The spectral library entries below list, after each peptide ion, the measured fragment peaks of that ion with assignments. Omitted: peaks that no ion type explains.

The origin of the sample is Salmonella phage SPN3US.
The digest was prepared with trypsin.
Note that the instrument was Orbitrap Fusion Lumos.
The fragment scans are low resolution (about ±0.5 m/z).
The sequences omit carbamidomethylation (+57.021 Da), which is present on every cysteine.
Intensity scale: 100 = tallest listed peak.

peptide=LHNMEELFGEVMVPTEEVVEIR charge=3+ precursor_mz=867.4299
104.11 [7.6%] (immonium M)
120.12 [17.4%] (immonium F)
175.14 [7.3%] (y(1))
251.06 [7.0%] (b(2))
288.20 [15.2%] (y(2))
417.19 [5.9%] (y(3))
496.20 [3.5%] (b(4))
507.67 [4.6%] (b(8)^2)
516.27 [7.3%] (y(4))
536.40 [35.7%] (b(9)^2 or y(9)^2)
600.92 [19.0%] (b(10)^2)
615.36 [9.8%] (y(5))
616.32 [2.6%] (y(5) 13C)
625.26 [6.2%] (b(5))
650.46 [4.5%] (b(11)^2)
744.35 [9.8%] (y(6))
745.37 [3.1%] (y(6) 13C)
754.26 [14.2%] (b(6))
755.29 [5.4%] (b(6) 13C)
839.36 [3.3%] (a(7))
849.36 [3.7%] (b(7)-18)
873.36 [9.7%] (y(7))
874.33 [4.9%] (y(7) 13C)
974.45 [10.3%] (y(8))
975.46 [5.3%] (y(8) 13C)
1014.39 [13.5%] (b(8))
1015.37 [8.4%] (b(8) 13C)
1071.42 [100.0%] (b(9) or y(9))
1170.50 [9.1%] (y(10))
1200.37 [15.3%] (b(10))
1201.39 [12.9%] (b(10) 13C)
1299.42 [5.6%] (b(11))
1300.43 [4.7%] (b(11) 13C)
1301.51 [5.3%] (y(11))
Certainty: confident, 99%